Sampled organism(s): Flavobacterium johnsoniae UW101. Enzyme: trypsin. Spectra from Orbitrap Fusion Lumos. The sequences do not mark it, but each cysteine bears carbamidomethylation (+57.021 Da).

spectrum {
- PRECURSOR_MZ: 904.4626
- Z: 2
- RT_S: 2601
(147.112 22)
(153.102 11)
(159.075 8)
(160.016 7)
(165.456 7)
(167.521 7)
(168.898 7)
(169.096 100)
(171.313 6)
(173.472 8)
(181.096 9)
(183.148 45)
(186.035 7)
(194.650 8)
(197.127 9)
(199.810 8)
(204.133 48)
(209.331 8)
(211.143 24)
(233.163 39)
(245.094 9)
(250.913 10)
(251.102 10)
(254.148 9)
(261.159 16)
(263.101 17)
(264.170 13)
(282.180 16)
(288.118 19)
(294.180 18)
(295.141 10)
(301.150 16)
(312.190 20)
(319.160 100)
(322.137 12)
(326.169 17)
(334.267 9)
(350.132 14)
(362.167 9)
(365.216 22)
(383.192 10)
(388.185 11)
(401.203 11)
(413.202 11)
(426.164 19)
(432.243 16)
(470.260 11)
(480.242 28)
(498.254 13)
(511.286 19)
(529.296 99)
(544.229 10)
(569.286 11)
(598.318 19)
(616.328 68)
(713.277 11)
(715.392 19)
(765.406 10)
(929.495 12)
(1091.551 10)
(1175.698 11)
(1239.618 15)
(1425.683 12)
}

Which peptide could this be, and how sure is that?
APITGEYFDVVSPIDGK (high)

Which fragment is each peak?
147.112: y1, 159.075: int. TG, 169.096: b2, 183.148: int. PI-CO, 204.133: y2, 211.143: int. PI, 263.101: int. FD, 264.170: b3-H2O, 282.180: b3, 288.118: int. TGE, 294.180: int. PIT-H2O, 301.150: y3-H2O, 312.190: int. PIT, 319.160: y3, 326.169: int. PID, 350.132: int. GEY, 362.167: int. FDV, 365.216: b4-H2O, 383.192: int. PIDG, 401.203: int. ITGE, 413.202: int. SPID, 426.164: int. YFD, 432.243: y4, 498.254: int. PITGE, 511.286: y5-H2O, 529.296: y5, 569.286: b6, 598.318: y6-H2O, 616.328: y6, 715.392: y7, 929.495: y9, 1239.618: y11, 1425.683: y13

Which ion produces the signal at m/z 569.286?
That's b6 at m/z 569.286, in other words the first 6 residues (APITGE), charge 1+.

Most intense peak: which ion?
Peak m/z 319.160 -> y3: the last 3 residues (DGK), charge 1+.